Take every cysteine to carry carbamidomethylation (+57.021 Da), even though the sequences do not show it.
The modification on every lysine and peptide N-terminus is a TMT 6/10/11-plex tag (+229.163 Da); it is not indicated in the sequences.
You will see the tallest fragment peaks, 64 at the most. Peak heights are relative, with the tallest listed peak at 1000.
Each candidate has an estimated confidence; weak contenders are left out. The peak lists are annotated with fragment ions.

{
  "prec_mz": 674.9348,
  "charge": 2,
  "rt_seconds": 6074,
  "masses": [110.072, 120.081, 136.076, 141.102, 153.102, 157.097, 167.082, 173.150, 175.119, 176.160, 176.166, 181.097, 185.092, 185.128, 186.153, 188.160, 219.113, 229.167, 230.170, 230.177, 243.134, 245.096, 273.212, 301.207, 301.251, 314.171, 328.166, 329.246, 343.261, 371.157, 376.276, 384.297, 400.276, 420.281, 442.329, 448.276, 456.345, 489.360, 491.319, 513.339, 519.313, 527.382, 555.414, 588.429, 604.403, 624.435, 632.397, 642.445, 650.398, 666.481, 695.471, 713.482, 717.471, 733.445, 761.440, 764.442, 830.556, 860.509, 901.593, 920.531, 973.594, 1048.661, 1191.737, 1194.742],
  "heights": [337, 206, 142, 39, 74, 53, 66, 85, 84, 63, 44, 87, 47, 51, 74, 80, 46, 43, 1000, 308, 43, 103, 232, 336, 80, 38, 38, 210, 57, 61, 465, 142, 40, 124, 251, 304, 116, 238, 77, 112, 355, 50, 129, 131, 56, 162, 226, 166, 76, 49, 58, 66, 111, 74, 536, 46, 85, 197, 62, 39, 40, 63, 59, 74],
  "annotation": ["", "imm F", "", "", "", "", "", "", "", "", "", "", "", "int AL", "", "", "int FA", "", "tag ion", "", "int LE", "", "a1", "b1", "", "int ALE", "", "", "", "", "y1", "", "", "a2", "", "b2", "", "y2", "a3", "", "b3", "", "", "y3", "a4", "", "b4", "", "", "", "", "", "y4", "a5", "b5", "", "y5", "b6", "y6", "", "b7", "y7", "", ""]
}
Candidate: AFALEVIK, 0.99
Mods: only the fixed ones
Chemical formula: C59[13C]8H111N11[15N]2O15
Matched intensity: 57%
Bond coverage: 7 of 7
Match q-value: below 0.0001
Source protein: Inorganic pyrophosphatase 2, mitochondrial (PPA2, Q9H2U2)
Protein positions: 262-269
Observed mass: 1347.855 Da
Residues whose order the peaks leave open: none

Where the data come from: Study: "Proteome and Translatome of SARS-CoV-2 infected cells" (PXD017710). Derived from Homo sapiens. Sample details: run type: fraction series; material: cells; fraction: 7. The enzyme used for digestion was trypsin. These are HCD spectra acquired on Q Exactive HF.